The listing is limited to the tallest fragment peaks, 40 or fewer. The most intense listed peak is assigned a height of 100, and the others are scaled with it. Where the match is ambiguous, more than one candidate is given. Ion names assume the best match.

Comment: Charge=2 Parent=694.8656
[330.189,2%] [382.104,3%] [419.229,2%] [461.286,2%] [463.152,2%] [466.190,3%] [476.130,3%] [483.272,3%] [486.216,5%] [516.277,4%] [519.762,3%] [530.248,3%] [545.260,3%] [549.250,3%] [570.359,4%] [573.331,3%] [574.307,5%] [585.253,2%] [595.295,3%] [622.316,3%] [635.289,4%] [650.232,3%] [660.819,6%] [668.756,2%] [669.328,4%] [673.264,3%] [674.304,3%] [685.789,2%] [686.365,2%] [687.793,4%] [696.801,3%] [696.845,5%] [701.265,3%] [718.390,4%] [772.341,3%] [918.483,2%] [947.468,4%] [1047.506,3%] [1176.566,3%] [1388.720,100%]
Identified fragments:
* 419.229 = y5
* 516.277 = y6
* 570.359 = b5
* 595.295 = y12++
* 947.468 = y10
* 1388.720 = parent
Peptide call: KAELKDMGPSGAGK
Conf.: probable, 90%
Modified residues: none
Calculated monoisotopic mass: 1387.7129 Da
Precursor mass error: +2.7 ppm
Backbone bonds with an ion: 5 of 13
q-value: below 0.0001
Source protein: Large ribosomal subunit assembly factor BipA (bipA, A0A0H3C6J8)
Residues: 430-443
Species: Caulobacter vibrioides

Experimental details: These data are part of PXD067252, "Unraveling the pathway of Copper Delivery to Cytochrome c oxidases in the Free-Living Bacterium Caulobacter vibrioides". The biological material was derived from Caulobacter vibrioides NA1000. Experimental condition: strain: NA1000; material: whole cells. The protease used was trypsin. Instrument | timsTOF Pro.